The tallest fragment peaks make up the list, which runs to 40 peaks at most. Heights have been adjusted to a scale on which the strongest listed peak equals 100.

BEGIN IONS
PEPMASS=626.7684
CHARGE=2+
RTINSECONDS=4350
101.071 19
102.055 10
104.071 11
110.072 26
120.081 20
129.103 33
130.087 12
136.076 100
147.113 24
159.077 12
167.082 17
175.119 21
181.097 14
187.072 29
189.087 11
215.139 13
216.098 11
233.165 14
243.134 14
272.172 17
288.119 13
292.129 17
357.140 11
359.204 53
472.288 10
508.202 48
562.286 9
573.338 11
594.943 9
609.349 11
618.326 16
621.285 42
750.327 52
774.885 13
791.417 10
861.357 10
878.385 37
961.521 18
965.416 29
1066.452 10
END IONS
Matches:
1. ADTSQEIC(mmts)SPR (0.99)
Modified residues: methylthio (MMTS) blocking on C8
Precursor error: -0.1 ppm
Cleavages seen: 9 of 10
From protein: Nuclear pore complex protein Nup98-Nup96 (NUP98, P52948)
Residues: 1020-1030
Species: Homo sapiens
Peak identities: 101.07 = immonium Q, 102.06 = immonium E, 159.08 = a2+, 175.12 = y1+, 187.07 = b2+, 189.09 = internal-TS, 215.14 = internal-EI-CO, 216.10 = internal-SQ, 243.13 = internal-EI, 272.17 = y2+, 288.12 = b3+, 357.14 = b4-H2O+, 359.20 = y3+, 508.20 = y4+, 621.29 = y5+, 750.33 = y6+, 861.36 = y7-NH3+, 878.39 = y7+, 965.42 = y8+

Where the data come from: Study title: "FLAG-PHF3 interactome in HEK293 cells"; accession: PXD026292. Organism(s): Homo sapiens. Conditions of this sample: strain: HEK293T; material: cells (anti-FLAG immunoprecipitate); treatment: empty vector control; time: 48 h after transfection; extract: glycine eluate, trypsin digest. Enzyme used for proteolysis: trypsin. The mass spectrometer used was Q Exactive, with HCD as the fragmentation method.